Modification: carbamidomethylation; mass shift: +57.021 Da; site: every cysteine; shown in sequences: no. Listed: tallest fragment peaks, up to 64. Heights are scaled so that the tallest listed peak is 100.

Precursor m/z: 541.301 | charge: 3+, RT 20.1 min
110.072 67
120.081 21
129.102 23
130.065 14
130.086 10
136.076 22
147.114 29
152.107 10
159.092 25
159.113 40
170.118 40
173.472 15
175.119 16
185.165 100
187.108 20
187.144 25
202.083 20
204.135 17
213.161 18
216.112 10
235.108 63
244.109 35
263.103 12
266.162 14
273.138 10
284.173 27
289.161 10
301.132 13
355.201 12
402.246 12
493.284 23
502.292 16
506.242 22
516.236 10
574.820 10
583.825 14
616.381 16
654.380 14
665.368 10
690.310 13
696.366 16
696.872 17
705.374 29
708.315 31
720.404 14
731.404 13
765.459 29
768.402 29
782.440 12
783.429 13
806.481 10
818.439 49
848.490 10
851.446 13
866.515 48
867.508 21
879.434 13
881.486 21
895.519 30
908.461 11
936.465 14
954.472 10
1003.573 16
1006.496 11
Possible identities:
1. IVGWYHTGPK(hib)LHK - 85%
Molecular formula: C78H116N20O18
Bonds covered: 7 of 12
From protein: 26S proteasome non-ATPase regulatory subunit 7 (Psmd7, P26516)
Precursor neutral mass: 1620.881 Da
Interpreted peaks:
110.072 → imm(H)
129.102 → y1-H2O
130.086 → y1-NH3
136.076 → imm(Y)
147.114 → y1
159.092 → imm(W)
185.165 → a2
213.161 → b2
266.162 → y2-H2O
284.173 → y2
493.284 → y8-H2O(2+)
502.292 → y8(2+)
506.242 → internal VGWY
574.820 → y9-H2O(2+)
583.825 → y9(2+)
696.366 → y11-H2O(2+)
696.872 → y11-H2O(2+) 13C
705.374 → y11(2+)
765.459 → y6
866.515 → y7
1003.573 → y8

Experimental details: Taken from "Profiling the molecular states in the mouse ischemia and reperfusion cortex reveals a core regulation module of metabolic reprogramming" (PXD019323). The sample comes from Mus musculus. The peptides result from digestion with trypsin. MS instrument: Q Exactive Plus | fragmentation: HCD.